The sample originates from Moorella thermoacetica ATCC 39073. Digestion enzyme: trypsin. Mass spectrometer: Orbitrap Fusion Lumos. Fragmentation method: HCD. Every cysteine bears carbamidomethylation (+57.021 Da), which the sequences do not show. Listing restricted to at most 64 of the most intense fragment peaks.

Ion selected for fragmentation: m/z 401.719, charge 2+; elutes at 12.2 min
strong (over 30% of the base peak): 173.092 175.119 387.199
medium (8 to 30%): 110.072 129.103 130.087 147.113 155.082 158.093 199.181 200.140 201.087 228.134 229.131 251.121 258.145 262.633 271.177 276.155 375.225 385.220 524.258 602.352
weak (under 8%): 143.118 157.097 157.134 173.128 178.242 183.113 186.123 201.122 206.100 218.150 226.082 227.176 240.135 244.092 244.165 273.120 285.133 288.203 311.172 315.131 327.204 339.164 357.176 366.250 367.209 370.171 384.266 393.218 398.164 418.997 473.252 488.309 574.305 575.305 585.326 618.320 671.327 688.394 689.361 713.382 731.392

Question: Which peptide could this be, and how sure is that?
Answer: AENIVEK (99%)

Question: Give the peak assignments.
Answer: 129.103 y1-H2O | 130.087 y1-NH3 | 147.113 y1 | 173.092 a2 | 201.087 b2 | 258.145 y2-H2O | 276.155 y2 | 315.131 b3 | 327.204 internal NIV | 339.164 internal ENI-H2O | 357.176 internal ENI | 375.225 y3 | 488.309 y4 | 585.326 y5-NH3 | 602.352 y5 | 713.382 y6-H2O | 731.392 y6